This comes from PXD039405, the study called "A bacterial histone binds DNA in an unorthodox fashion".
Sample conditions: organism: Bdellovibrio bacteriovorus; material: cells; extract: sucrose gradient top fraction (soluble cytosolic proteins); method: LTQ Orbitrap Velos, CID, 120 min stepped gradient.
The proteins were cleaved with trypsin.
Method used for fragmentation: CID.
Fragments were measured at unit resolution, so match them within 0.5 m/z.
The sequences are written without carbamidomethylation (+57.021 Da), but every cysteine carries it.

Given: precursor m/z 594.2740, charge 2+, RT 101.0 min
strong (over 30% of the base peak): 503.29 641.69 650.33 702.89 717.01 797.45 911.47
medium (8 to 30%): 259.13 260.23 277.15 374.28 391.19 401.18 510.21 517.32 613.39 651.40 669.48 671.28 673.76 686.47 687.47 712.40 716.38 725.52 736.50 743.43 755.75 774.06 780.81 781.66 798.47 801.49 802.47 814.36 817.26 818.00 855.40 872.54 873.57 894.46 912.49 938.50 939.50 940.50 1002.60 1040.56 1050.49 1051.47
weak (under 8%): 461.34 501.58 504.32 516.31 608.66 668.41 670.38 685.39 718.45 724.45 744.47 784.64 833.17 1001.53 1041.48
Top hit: M[Oxidation]ENFFENLK (0.99)
Molecular formula: C53H78N12O17S; Theoretical neutral mass: 1186.5329 Da; Intensity explained: 46%; Backbone bonds with an ion: 8 of 8; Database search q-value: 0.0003; Source protein: Agmatinase (B9G79_02290, A0A1Z3N4S1); Position in protein: 73-81; Organism: Bdellovibrio bacteriovorus
Fragment annotation: 259.13 b(2)-H2O; 260.23 y(2); 277.15 b(2); 374.28 y(3); 391.19 b(3); 503.29 y(4); 504.32 y(4) isotope; 510.21 a(4); 650.33 y(5); 651.40 y(5) isotope; 668.41 b(5)-NH3; 685.39 b(5); 797.45 y(6); 798.47 y(6) isotope; 814.36 b(6); 894.46 y(7)-NH3; 911.47 y(7); 912.49 y(7) isotope; 1040.56 y(8); 1041.48 b(8)